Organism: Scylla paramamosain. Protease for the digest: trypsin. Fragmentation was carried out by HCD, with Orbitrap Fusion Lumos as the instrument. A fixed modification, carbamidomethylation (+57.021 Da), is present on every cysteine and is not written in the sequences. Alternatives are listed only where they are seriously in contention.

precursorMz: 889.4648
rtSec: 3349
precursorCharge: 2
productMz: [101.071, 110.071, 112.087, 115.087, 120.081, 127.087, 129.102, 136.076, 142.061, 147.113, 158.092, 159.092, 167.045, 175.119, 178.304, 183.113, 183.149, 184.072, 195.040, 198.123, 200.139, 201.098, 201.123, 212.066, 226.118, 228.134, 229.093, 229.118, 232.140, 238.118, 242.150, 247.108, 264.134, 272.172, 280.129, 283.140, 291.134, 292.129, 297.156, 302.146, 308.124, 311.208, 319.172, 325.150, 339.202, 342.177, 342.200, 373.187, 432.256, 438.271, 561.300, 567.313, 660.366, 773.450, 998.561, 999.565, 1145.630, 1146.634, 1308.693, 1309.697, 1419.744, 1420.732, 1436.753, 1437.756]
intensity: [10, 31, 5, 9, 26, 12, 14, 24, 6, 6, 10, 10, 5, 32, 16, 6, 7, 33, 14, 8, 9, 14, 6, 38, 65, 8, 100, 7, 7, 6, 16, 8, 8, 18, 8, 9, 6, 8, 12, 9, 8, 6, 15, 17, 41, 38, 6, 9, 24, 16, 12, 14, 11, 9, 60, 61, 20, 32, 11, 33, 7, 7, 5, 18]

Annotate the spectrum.
175.119  y_1 +R
232.140  y_2 +G
319.172  y_3 +S
432.256  y_4 +I
561.300  y_5 +E
660.366  y_6 +V
773.450  y_7 +I
998.561  y_9 +PQ
1145.630  y_10 +F
1308.693  y_11 +Y
1436.753  y_12 +Q
229.093  b_2 +NN
342.177  b_3 +I
158.092  y_1-NH3
302.146  y_3-NH3
212.066  b_2-NH3
325.150  b_3-NH3
201.098  a_2
183.113  internal-IS-H2O
198.123  internal-PQ-CO
200.139  internal-NI-CO
201.123  internal-IS
226.118  internal-PQ
228.134  internal-NI
229.118  internal-VE
242.150  internal-IQ
264.134  internal-QY-CO
292.129  internal-QY
339.202  internal-PQI
342.200  internal-IVE
373.187  internal-FPQ
438.271  internal-PQIV
567.313  internal-PQIVE
101.071  imm(Q)
112.087  imm(R-NH3)
120.081  imm(F)
136.076  imm(Y)
999.565  y_9 13C

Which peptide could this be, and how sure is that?
1) NNIQYFPQIVEISGR, probability 99%

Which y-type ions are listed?
y1, y2, y3, y4, y5, y6, y7, y9, y10, y11 and y12.